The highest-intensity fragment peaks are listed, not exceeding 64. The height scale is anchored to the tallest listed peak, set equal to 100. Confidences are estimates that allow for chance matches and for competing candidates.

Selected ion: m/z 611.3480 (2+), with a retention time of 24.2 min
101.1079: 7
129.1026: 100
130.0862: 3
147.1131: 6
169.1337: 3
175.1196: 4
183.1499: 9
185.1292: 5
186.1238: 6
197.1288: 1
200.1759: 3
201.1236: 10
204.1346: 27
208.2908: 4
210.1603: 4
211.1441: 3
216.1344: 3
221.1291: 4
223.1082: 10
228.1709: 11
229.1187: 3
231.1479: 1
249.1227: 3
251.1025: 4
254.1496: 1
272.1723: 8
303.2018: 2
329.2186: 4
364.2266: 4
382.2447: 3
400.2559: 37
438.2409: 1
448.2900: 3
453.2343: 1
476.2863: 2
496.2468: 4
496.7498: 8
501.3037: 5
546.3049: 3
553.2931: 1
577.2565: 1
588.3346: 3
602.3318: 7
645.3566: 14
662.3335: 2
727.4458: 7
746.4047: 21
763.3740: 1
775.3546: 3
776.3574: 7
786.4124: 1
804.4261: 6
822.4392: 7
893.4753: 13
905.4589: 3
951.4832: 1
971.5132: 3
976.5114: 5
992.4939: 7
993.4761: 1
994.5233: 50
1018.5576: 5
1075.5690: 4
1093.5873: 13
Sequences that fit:
1. KVTFTGSTPVGK - firm
Mods: none
Formula: C55H92N14O17
Explained intensity: 77%
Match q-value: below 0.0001
Observed mass: 1220.681 Da
Residues the ladder does not order: none
Peak assignments: y1 147.1131 | y2 204.1346 | y3 303.2018 | y4 400.2559 | y5 501.3037 | y6 588.3346 | y7 645.3566 | y8 746.4047 | y9 893.4753 | y10 994.5233 | y11 1093.5873 | b2 228.1709 | b3 329.2186 | b4 476.2863 | b8 822.4392 | b10 1018.5576 | b11 1075.5690 | y1-H2O 129.1026 | y1-NH3 130.0862 | y2-H2O 186.1238 | y4-H2O 382.2447 | y10-H2O 976.5114 | b2-H2O 210.1603 | b2-NH3 211.1441 | b8-H2O 804.4261 | a1 101.1079 | a2 200.1759 | a4 448.2900 | PV-CO internal 169.1337 | PV internal 197.1288 | VT internal 201.1236 | TF-CO internal 221.1291 | TF internal 249.1227 | PVG internal 254.1496

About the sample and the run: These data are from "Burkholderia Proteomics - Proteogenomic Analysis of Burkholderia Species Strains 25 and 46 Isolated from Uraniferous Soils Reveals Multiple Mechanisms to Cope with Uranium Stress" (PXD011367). Organism: Burkholderia sp. H5.7(2011). The sample: strain: SRS-46; genome: SAMN08567954; material: cells; treatment: untreated (no uranium); dose: 0 µM uranium; time: 1 day; medium: 4 M medium with 0.04% yeast extract. Proteolysis was carried out with trypsin. The mass spectrometer was Q Exactive.